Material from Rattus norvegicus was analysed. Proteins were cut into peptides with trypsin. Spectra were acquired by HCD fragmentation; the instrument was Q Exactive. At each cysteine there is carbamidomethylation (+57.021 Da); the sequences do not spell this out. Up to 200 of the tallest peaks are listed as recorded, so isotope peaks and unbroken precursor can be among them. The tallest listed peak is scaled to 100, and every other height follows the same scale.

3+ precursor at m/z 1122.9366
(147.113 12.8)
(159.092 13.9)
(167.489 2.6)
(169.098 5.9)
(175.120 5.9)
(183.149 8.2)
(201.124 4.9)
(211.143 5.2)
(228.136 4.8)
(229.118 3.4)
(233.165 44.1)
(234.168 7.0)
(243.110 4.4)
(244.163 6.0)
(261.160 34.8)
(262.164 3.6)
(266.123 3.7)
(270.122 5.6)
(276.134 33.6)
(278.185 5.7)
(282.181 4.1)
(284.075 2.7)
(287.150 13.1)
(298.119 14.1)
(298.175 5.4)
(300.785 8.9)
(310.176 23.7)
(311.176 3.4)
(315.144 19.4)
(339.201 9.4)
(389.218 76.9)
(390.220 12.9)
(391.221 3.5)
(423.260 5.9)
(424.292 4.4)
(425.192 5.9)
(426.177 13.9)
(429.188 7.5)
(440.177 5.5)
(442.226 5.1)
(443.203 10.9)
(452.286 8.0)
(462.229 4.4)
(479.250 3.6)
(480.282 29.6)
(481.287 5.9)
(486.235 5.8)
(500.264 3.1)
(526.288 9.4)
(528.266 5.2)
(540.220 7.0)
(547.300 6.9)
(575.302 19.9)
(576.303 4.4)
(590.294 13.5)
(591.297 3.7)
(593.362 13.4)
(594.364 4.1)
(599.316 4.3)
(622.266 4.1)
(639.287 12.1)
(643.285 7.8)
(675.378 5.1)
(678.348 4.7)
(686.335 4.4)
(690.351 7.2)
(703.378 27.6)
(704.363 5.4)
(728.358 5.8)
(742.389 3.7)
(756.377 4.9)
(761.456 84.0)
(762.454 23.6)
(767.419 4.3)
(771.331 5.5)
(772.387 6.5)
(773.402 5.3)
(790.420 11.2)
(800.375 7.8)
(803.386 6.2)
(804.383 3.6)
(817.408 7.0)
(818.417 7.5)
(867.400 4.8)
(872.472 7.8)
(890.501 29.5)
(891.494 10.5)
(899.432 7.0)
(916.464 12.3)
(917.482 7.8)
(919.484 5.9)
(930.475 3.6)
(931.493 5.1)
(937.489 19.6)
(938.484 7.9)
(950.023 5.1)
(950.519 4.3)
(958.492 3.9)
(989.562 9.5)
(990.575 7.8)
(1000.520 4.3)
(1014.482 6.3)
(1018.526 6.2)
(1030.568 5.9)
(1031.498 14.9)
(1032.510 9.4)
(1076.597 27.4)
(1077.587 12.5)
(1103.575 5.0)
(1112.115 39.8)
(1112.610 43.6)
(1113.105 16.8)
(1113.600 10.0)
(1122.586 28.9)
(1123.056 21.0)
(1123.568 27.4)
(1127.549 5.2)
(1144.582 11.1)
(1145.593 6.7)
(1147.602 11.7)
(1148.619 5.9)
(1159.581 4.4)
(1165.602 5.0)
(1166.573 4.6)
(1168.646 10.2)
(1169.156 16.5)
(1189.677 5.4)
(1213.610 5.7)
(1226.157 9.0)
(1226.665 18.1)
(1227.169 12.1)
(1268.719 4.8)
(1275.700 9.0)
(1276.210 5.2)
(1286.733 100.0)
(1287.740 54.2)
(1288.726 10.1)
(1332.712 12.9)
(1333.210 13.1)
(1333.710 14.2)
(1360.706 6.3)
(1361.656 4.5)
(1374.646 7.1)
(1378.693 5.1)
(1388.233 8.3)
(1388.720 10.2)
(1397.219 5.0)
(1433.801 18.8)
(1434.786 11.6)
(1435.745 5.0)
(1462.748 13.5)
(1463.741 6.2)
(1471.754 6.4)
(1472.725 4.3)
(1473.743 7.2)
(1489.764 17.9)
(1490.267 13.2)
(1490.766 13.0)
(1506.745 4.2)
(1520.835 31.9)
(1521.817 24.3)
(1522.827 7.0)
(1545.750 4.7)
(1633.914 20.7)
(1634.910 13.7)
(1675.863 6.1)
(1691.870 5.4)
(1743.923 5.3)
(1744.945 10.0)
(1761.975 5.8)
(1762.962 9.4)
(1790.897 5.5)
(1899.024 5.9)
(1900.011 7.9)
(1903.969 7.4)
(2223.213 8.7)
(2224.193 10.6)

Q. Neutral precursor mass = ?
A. Result 3365.788 Da; calc: (m/z − 1.00728) × 3.

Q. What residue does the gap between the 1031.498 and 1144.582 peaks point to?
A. Subtraction gives 113.084, which matches the residue mass of leucine or isoleucine (L/I) (113.084).

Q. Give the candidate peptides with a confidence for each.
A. IFQWQNVDLPGGLHQLSFPLSVEPALGIYK
ID confidence: confident
Next best: none in contention

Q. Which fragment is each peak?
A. 147.113: y1; 159.092: Imm-W; 169.098: PA internal; 183.149: LP-CO internal; 201.124: LS internal; 211.143: LP internal; 228.136: GGL internal; 229.118: DL internal; 233.165: a2; 234.168: a2+i; 243.110: QN internal; 261.160: b2; 262.164: b2+i; 266.123: HQ internal; 276.134: FQ internal; 282.181: PAL internal; 287.150: QW-CO internal; 298.175: PLS internal; 310.176: y2; 311.176: y2+i; 315.144: QW internal; 339.201: PALG internal; 389.218: b3; 390.220: b3+i; 391.221: b3+2i; 423.260: y3; 429.188: WQN internal; 442.226: NVDL internal; 443.203: QWQ internal; 452.286: PALGI internal; 480.282: y4; 481.287: y4+i; 526.288: PLSVE internal; 547.300: a4; 575.302: b4; 576.303: b4+i; 593.362: y5; 594.364: y5+i; 686.335: b5-NH3; 761.456: y7; 762.454: y7+i; 800.375: b6-NH3; 817.408: b6; 890.501: y8; 899.432: b7-NH3; 916.464: b7; 950.023: y17²⁺; 950.519: y17²⁺+i; 958.492: b17-H2O²⁺; 989.562: y9; 1014.482: b8-NH3; 1031.498: b8; 1032.510: b8+i; 1076.597: y10; 1112.115: y21²⁺; 1112.610: y21²⁺+i; 1113.105: y21²⁺+2i; 1113.600: y21²⁺+3i; 1127.549: b9-NH3; 1144.582: b9; 1145.593: b9+i; 1168.646: y22²⁺; 1169.156: y22²⁺+i; 1189.677: y11; 1226.157: y23²⁺; 1226.665: y23²⁺+i; 1227.169: y23²⁺+2i; 1268.719: y12-H2O; 1275.700: y24²⁺; 1276.210: y24²⁺+i; 1286.733: y12; 1287.740: y12+i; 1332.712: y25²⁺; 1333.210: y25²⁺+i; 1333.710: y25²⁺+2i; 1378.693: b25-H2O²⁺; 1388.233: y26-NH3²⁺; 1433.801: y13; 1435.745: b26-NH3²⁺; 1520.835: y14; 1633.914: y15; 1634.910: y15+i; 1744.945: y16-NH3; 1761.975: y16; 1899.024: y17; 2223.213: y21

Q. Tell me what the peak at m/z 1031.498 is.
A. The ion b8 gives the peak at m/z 1031.498; it corresponds to the first 8 residues (IFQWQNVD), charge 1+.

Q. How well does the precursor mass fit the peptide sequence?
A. +2.0 ppm, based on a calculated m/z of 1122.9344.

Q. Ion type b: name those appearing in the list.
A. b2, b3, b4, b6, b7, b8 and b9.